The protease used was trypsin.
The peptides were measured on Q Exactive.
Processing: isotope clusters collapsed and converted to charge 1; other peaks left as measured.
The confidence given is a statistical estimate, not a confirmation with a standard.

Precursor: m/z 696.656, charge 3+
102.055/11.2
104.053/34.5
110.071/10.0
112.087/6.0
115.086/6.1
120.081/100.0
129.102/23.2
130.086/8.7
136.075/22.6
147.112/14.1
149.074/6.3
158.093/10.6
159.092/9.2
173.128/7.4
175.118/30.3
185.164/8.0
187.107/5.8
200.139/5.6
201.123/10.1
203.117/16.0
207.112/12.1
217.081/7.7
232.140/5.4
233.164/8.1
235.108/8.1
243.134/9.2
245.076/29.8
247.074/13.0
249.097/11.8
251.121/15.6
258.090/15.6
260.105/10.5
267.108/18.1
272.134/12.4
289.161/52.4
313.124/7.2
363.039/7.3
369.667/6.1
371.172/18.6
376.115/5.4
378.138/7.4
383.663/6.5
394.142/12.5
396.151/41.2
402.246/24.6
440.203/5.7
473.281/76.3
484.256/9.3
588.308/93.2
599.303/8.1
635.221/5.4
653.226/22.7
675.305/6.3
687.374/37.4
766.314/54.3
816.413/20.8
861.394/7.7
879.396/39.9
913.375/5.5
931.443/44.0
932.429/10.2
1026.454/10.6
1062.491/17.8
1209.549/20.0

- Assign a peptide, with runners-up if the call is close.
  EHEPC[+57.0215]IIFMDEVDAIGGR (prob. 99%)

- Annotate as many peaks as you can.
  175.118 y1+, 232.140 y2+, 289.161 y3+, 402.246 y4+, 473.281 y5+, 588.308 y6+, 687.374 y7+, 816.413 y8+, 931.443 y9+, 1062.491 y10+, 1209.549 y11+, 267.108 b2+, 396.151 b3+, 653.226 b5+, 766.314 b6+, 383.663 b6++, 879.396 b7+, 440.203 b7++, 1026.454 b8+, 158.093 y1-NH3+, 272.134 y3-NH3+, 249.097 b2-H2O+, 378.138 b3-H2O+, 635.221 b5-H2O+, 861.394 b7-H2O+, 102.055 a1+, 217.081 internal DE-CO, 245.076 internal DE, 247.074 internal MD, 258.090 internal PC[+57.0215], 371.172 internal PC[+57.0215]I, 376.115 internal MDE, 394.142 internal FMD, 484.256 internal PC[+57.0215]II, 104.053 M immonium, 110.071 H immonium, 112.087 R-NH3 immonium, 120.081 F immonium

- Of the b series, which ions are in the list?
  b2, b3, b5, b6, b7 and b8.